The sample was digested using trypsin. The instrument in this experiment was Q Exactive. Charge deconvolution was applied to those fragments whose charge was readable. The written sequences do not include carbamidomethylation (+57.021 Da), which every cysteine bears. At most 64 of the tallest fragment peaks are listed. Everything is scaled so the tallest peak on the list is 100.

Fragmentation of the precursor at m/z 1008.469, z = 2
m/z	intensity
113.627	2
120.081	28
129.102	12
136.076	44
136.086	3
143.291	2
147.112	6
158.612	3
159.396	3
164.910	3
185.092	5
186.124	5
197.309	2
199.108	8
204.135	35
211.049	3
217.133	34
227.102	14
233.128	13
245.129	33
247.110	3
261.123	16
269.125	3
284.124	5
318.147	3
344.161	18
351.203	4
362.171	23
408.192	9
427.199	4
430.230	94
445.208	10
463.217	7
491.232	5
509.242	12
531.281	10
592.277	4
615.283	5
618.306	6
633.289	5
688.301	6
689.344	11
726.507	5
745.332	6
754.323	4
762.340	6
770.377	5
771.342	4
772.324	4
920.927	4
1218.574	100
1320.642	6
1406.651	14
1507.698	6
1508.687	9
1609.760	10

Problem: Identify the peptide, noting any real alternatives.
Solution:
1. FPYTTSTPGNNFASTPEGK: 0.99

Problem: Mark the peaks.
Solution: 147.112 y_1; 204.135 y_2; 430.230 y_4; 531.281 y_5; 618.306 y_6; 689.344 y_7; 1218.574 y_12; 1406.651 y_14; 1507.698 y_15; 245.129 b_2; 408.192 b_3; 509.242 b_4; 129.102 y_1-H2O; 186.124 y_2-H2O; 491.232 b_4-H2O; 592.277 b_5-H2O; 217.133 a_2; 199.108 TP internal; 227.102 PE internal; 233.128 PY-CO internal; 261.123 PY internal; 269.125 PGN internal; 284.124 PEG internal; 344.161 PYT-H2O internal; 362.171 PYT internal; 463.217 PYTT internal; 120.081 imm F; 136.076 imm Y

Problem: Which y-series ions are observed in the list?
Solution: y1, y2, y4, y5, y6, y7, y12, y14 and y15.

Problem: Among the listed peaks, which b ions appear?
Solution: b2, b3 and b4.